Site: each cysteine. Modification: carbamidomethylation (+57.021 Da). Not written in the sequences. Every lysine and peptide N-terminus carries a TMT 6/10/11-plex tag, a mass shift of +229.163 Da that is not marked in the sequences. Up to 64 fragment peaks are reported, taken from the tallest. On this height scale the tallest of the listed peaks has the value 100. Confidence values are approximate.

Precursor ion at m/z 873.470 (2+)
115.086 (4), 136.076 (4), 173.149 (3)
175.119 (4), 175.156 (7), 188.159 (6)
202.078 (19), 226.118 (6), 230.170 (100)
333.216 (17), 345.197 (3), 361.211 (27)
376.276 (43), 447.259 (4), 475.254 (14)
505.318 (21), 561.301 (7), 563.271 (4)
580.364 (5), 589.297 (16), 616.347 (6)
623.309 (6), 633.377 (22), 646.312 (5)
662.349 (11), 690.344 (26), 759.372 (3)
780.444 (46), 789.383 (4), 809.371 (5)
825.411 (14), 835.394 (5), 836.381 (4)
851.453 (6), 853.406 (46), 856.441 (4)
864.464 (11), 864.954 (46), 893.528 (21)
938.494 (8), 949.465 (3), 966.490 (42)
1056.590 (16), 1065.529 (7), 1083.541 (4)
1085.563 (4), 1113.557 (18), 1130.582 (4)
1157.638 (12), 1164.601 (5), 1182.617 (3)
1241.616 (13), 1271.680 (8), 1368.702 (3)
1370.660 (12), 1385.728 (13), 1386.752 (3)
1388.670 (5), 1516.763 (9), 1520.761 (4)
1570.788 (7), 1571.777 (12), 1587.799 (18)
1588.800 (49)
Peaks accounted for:
y1 +K	376.276
y2 +E	505.318
y3 +Q	633.377
y4 +F	780.444
y5 +I	893.528
y6 +Y	1056.590
y7 +T	1157.638
y8 +N	1271.680
y9 +N	1385.728
b1 +M	361.211
b2 +N	475.254
b3 +N	589.297
b4 +T	690.344
b5 +Y	853.406
b6 +I	966.490
b7 +F	1113.557
b8 +Q	1241.616
b9 +E	1370.660
y3-NH3	616.347
y9-NH3	1368.702
b5-H2O	835.394
b5-NH3	836.381
b6-NH3	949.465
a1	333.216
a2	447.259
a3	561.301
a4	662.349
a5	825.411
a6	938.494
a7	1085.563
precursor-H2O++	864.464
precursor-NH3++	864.954
Imm-Y	136.076
cleaved tag	230.170
Match: MNNTYIFQEK (99%)
Theoretical neutral mass: 1744.9224 Da
Matched intensity: 75%
Observed mass: 1744.925 Da

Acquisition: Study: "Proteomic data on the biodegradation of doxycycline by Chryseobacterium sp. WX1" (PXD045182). Species: Chryseobacterium sp. P567. Sample details: strain: WX1; material: cells; time: 24 h; medium: doxycycline degradation medium. The proteins had been digested by trypsin. Spectra were acquired by HCD fragmentation; the instrument was Orbitrap Exploris 480.